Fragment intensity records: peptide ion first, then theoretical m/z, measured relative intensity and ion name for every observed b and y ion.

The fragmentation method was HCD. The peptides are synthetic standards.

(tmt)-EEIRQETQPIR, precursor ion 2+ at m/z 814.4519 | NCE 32
<pre>
175.119;1000 y1
359.213;125 b1
385.256;262 y3
488.255;300 b2
513.314;62 y4
570.828;750 y9++
601.339;75 b3
614.362;688 y5
622.328;162 b8++
635.349;775 y10++
670.854;88 b9++
727.396;413 b10++
757.441;162 b4
871.463;275 y7
885.499;50 b5
1014.542;500 b6
1027.564;50 y8
1115.589;62 b7
1140.648;213 y9
1243.648;213 b8
1269.691;50 y10
1453.785;513 b10
</pre>

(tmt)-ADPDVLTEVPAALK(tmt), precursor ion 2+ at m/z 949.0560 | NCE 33
<pre>
301.207;100 b1
376.276;360 y1
416.234;1000 b2
489.360;170 y2
560.397;110 y3
628.314;390 b4
727.382;140 b5
728.487;790 y5
827.555;160 y6
840.466;140 b6
956.598;60 y7
1057.646;130 y8
1070.557;220 b8
1169.625;250 b9
1170.729;110 y9
1269.798;70 y10
1481.878;180 y12
</pre>

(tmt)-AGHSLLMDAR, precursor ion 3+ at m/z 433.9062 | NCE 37
<pre>
175.119;190 y1
246.156;1000 y2
248.147;590 b3++
291.664;510 b4++
301.207;100 b1
348.206;50 b5++
358.229;480 b2
361.183;100 y3
492.223;180 y4
495.288;220 b3
582.320;140 b4
605.308;300 y5
695.404;30 b5
718.392;90 y6
805.424;70 y7
</pre>